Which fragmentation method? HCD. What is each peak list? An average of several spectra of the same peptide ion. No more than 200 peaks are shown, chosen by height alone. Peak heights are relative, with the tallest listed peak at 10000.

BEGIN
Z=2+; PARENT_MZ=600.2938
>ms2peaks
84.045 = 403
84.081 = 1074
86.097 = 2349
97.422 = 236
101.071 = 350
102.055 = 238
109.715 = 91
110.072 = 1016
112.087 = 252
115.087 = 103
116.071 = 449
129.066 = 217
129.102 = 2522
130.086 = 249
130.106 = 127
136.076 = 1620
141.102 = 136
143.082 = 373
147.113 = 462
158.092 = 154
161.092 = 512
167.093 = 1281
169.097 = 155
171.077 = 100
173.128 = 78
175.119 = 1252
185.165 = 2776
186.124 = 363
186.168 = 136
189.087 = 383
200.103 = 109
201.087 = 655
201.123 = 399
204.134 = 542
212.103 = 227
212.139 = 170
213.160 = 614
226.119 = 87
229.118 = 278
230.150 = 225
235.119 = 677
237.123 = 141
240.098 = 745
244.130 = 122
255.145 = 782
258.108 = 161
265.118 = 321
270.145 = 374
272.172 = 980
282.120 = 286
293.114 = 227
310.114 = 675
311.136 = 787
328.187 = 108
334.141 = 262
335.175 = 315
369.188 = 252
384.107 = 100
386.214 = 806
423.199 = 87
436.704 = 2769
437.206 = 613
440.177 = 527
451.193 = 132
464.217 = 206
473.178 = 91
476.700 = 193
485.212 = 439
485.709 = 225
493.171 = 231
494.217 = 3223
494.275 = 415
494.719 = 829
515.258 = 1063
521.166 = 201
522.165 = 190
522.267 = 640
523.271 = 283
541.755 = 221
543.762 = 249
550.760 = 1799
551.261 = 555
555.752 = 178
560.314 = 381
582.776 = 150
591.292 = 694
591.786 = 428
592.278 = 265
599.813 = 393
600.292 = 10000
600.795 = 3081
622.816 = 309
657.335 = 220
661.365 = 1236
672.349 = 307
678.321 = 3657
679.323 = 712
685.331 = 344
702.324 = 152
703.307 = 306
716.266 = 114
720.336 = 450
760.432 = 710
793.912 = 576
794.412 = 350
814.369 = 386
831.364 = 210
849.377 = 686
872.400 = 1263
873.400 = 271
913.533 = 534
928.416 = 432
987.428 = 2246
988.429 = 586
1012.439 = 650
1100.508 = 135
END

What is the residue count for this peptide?
Residues: 9.

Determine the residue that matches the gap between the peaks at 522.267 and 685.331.
A residue mass of 163.063, that of tyrosine (Y), matches the observed gap of 163.064.

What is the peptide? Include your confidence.
VIDH[Carbamidomethyl]YENPR
Estimated confidence: confident

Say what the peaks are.
84.05,immonium E-H2O
86.10,immonium L/I
102.06,immonium E
110.07,immonium H
112.09,immonium R-NH3
136.08,immonium Y
158.09,y1-NH3
175.12,y1
185.17,a2
186.17,a2 M+1
201.12,int(ID-CO)
212.10,int(NP)
213.16,b2
229.12,int(ID)
255.15,y2-NH3
265.12,int(YE-CO)
272.17,y2
282.12,int(DH[Carbamidomethyl]-CO)
293.11,int(YE)
310.11,int(DH[Carbamidomethyl])
328.19,b3
369.19,y3-NH3
386.21,y3
423.20,int(IDH[Carbamidomethyl])
436.70,y6 2+
437.21,y6 2+ M+1
473.18,int(DH[Carbamidomethyl]Y)
485.21,y7-H2O 2+
485.71,y7-H2O 2+ M+1
494.22,y7 2+
494.28,a4
494.72,y7 2+ M+1
515.26,y4
522.27,b4
523.27,b4 M+1
541.76,y8-H2O 2+
550.76,y8 2+
551.26,y8 2+ M+1
591.29,parent-H2O 2+
591.79,parent-H2O 2+ M+1
592.28,parent-H2O 2+ M+2
600.29,parent 2+
600.80,parent 2+ M+1
657.34,a5
678.32,y5
679.32,y5 M+1
685.33,b5
814.37,b6
872.40,y6
873.40,y6 M+1
928.42,b7
987.43,y7
988.43,y7 M+1
1100.51,y8

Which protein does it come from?
Iron-sulfur cluster assembly scaffold protein IscU (iscU, P0ACD4), residues 7 to 15.